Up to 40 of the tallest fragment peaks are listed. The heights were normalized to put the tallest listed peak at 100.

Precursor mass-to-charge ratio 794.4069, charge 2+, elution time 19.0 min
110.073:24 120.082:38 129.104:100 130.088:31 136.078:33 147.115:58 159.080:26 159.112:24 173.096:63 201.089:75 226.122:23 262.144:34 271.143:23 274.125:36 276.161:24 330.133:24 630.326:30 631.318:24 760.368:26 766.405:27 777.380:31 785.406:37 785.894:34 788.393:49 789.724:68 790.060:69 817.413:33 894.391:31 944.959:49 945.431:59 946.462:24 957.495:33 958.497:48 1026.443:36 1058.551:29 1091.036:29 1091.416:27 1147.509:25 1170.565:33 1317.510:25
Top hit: LC(+57.02)QQLQAEQAAAEK
Match probability: 0.70
Precursor neutral mass: 1586.799 Da
Fragment assignments: y1 at 147.115; y2 at 276.161; y8 at 817.413; y10 at 1058.551; b2 at 274.125; b10 at 1170.565; y1-H2O at 129.104; y1-NH3 at 130.088; precursor-H2O^2 at 785.406; precursor-NH3^2 at 785.894

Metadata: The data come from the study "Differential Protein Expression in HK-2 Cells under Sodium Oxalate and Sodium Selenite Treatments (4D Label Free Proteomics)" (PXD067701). The biological material was derived from Homo sapiens. Sample details: strain: HK-2; material: cells; treatment: sodium oxalate. Protease for the digest: trypsin. Spectra from Q Exactive, fragmentation method HCD.